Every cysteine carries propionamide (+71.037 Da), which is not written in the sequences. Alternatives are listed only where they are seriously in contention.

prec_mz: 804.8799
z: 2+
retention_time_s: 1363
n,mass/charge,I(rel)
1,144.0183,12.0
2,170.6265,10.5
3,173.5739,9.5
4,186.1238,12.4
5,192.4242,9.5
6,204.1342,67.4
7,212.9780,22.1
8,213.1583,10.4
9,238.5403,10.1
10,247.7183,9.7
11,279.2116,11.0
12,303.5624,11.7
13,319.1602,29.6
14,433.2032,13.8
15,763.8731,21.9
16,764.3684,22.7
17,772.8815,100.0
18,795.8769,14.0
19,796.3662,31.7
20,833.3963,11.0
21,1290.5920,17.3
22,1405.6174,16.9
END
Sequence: RDEIATM[Oxidation]ETINN[Deamidated]GK
Estimated probability: 90%
Mods: oxidation on M7 and deamidation on N12; Elemental formula: C64H109N19O27S; Precursor error: -0.5 ppm; Matched intensity: 64%; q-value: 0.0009; Source protein: 4-trimethylaminobutyraldehyde dehydrogenase (ALDH9A1, Q2KJH9); Organism: Bos taurus; Measured neutral mass: 1607.745 Da; Order not shown by the fragments: R1-I10, G13-K14
Fragment ions: 772.8815 [parent-CH4SO^2]; 204.1342 [y2]; 796.3662 [parent-NH3^2]; 319.1602 [y3]; 1290.5920 [b11]; 1405.6174 [b12]; 795.8769 [parent-H2O^2]; 433.2032 [y4]; 186.1238 [y2-H2O]

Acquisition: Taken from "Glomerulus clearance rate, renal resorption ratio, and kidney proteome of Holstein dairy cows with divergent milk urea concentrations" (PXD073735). The sample originates from Bos taurus. Experimental condition: strain: German Holstein; material: kidney cortex and medulla; medium: total mixed ration, 15% crude protein. The digestion used trypsin. Instrument: Q Exactive HF.